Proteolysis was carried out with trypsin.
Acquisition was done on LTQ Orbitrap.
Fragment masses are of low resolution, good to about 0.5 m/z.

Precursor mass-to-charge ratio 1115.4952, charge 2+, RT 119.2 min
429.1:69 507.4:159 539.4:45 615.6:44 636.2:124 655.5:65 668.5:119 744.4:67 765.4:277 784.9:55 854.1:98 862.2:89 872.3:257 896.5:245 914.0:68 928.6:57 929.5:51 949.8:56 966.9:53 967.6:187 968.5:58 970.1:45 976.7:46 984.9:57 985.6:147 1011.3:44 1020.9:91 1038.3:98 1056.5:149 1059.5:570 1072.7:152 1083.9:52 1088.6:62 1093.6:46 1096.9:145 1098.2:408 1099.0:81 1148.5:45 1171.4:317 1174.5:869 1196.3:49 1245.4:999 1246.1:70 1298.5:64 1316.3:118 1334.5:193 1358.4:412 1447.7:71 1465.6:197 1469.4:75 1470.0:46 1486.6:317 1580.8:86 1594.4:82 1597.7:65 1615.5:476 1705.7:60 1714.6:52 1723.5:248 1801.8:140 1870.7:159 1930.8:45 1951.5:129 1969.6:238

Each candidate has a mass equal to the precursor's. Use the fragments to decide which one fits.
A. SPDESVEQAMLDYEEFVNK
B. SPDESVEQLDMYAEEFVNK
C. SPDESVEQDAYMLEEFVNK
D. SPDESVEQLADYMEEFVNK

(D)

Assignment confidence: 99%
Peak annotations:
m/z 507.4: y4
m/z 636.2: y5
m/z 765.4: y6
m/z 896.5: y7
m/z 1059.5: y8
m/z 1174.5: y9
m/z 1245.4: y10
m/z 1358.4: y11
m/z 1486.6: y12
m/z 1615.5: y13
m/z 1714.6: y14
m/z 1801.8: y15
m/z 1930.8: y16
m/z 429.1: b4
m/z 744.4: b7
m/z 872.3: b8
m/z 985.6: b9
m/z 1056.5: b10
m/z 1171.4: b11
m/z 1334.5: b12
m/z 1465.6: b13
m/z 1594.4: b14
m/z 1723.5: b15
m/z 1870.7: b16
m/z 1969.6: b17
m/z 1597.7: y13-H2O
m/z 854.1: b8-H2O
m/z 967.6: b9-H2O
m/z 1038.3: b10-H2O
m/z 1316.3: b12-H2O
m/z 1447.7: b13-H2O
m/z 1705.7: b15-H2O